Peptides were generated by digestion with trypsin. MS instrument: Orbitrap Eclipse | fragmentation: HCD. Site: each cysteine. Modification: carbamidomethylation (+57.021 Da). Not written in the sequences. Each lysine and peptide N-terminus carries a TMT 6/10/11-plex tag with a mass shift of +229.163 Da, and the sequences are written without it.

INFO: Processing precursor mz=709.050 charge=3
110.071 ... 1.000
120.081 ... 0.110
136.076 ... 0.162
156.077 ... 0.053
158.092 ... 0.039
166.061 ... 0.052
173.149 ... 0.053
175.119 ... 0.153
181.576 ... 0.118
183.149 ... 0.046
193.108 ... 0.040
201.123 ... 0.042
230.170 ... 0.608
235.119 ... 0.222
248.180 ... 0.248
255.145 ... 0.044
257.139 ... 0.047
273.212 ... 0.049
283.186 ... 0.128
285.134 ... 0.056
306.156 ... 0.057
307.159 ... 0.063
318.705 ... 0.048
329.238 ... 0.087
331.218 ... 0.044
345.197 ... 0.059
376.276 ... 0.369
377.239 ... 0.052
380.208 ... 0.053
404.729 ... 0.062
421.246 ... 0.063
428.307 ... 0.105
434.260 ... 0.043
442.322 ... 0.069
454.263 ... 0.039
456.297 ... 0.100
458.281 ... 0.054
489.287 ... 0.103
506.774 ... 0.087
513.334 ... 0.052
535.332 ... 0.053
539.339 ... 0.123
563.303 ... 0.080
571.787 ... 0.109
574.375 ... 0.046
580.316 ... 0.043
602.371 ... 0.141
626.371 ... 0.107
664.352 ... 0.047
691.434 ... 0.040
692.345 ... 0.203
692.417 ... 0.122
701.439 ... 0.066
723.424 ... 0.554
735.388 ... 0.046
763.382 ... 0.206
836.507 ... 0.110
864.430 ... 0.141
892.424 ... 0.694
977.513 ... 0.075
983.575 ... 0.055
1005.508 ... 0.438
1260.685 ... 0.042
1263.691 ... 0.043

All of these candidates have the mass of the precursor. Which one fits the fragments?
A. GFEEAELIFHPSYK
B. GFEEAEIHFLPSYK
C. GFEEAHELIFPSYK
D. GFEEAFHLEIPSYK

B fits best.

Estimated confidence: almost certain, 99%
Assigned peaks:
110.071 H immonium
892.424 b6
230.170 tag ion
723.424 y4
1005.508 b7
376.276 y1
763.382 b5
692.345 b4
136.076 Y immonium
864.430 a6
539.339 y2
836.507 y5
120.081 F immonium
571.787 b8^2
626.371 y3
563.303 b3
977.513 a7
285.134 internal-HF
983.575 y6
664.352 a4
257.139 internal-HF-CO
735.388 a5
434.260 b2